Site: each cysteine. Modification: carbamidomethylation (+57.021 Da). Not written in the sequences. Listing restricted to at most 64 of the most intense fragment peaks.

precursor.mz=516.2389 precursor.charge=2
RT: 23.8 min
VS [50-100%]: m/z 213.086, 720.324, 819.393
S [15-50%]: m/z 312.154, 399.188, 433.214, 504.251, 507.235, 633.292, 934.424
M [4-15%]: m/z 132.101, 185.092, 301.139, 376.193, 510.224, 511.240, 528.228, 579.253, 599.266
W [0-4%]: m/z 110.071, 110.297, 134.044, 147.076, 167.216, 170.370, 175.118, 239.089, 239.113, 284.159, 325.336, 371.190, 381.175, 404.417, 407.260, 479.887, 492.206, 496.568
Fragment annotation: 175.118 y1 | 376.193 y4 | 433.214 y5 | 504.251 y6 | 633.292 y7 | 720.324 y8 | 819.393 y9 | 934.424 y10 | 213.086 b2 | 312.154 b3 | 399.188 b4 | 528.228 b5 | 599.266 b6 | 381.175 b4-18 | 185.092 a2 | 284.159 a3 | 371.190 a4 | 507.235 p-18^2
Ranked matches:
#1 PDVSEAGGSGR, 99%
Modifications: none
Formula: C40H66N14O18
Monoisotopic mass: 1030.4680 Da
Precursor error: -4.6 ppm
Share of listed intensity explained: 89%
Protein match: F-BAR domain only protein 1 (FCHO1, O14526)
Position in protein: 821-831
Organism: Homo sapiens
Measured neutral mass: 1030.463 Da
Stretches of unproven order: G8-G10

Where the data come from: The sample was obtained from Homo sapiens. The fragments were produced by HCD.